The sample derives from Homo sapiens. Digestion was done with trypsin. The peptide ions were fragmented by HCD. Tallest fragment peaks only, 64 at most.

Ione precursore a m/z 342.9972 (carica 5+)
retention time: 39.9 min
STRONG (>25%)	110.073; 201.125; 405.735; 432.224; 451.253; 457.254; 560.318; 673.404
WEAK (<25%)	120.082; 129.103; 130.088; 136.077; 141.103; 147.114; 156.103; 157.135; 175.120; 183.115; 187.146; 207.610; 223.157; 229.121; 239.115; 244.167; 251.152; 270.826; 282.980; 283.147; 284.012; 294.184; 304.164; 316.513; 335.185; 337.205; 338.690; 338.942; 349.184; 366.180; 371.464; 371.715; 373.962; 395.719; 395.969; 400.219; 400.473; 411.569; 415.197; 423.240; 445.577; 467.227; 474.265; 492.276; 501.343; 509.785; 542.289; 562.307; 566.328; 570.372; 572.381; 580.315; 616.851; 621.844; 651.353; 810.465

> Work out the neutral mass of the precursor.
In daltons, 1709.950, from (m/z − 1.00728) × 5.

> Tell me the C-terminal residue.
R, arginine.

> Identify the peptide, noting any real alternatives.
  LDIHTLAHHLKQER [high]

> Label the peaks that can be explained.
110.073 (Imm-H); 175.120 (y1); 201.125 (a2); 207.610 (y3-H2O++); 223.157 (int IH-CO); 229.121 (b2); 239.115 (int HT); 251.152 (int IH); 270.826 (y6+++); 304.164 (y2); 316.513 (y7+++); 337.205 (y5++); 366.180 (int DIH); 405.735 (y6++); 411.569 (y10+++); 415.197 (y3-NH3); 423.240 (int HTLA); 432.224 (y3); 451.253 (b8++); 457.254 (y11+++); 467.227 (int DIHT); 474.265 (y7++); 509.785 (y8++); 560.318 (y4); 562.307 (b5-H2O); 566.328 (y9++); 580.315 (b5); 616.851 (y10++); 673.404 (y5); 810.465 (y6)

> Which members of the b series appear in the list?
b2, b5 and b8.

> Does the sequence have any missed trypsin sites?
Number missed: 1, directly after K11.

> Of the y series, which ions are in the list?
y1, y2, y3, y4, y5, y6, y7, y8, y9, y10 and y11.